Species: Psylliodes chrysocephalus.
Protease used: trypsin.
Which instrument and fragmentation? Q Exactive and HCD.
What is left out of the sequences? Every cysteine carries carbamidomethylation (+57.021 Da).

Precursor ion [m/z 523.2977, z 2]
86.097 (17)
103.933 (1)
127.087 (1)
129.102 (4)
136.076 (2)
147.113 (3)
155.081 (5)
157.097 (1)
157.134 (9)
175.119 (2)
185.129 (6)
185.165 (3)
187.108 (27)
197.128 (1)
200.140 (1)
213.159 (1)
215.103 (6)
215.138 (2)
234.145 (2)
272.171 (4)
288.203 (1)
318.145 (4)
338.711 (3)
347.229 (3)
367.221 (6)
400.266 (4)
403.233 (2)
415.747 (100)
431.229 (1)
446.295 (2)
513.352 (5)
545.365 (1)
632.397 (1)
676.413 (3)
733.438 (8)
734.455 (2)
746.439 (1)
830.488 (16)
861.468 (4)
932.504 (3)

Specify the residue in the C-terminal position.
Lysine, written K.

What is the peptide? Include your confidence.
LADNSVVLSK (firm, 99%)

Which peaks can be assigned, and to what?
86.097	imm(L/I)
157.134	a2
185.129	b2
861.468	y8
129.102	y1-H2O
932.504	y9
347.229	y3
147.113	y1
234.145	y2
446.295	y4
746.439	y7
545.365	y5
632.397	y6

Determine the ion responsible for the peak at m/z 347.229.
The annotation at m/z 347.229 is y3, which stands for the last 3 residues (LSK), charge 1+.

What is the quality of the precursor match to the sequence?
From the calculated m/z, 523.2980, an error of -0.6 ppm follows.

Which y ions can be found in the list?
y1, y2, y3, y4, y5, y6, y7, y8 and y9.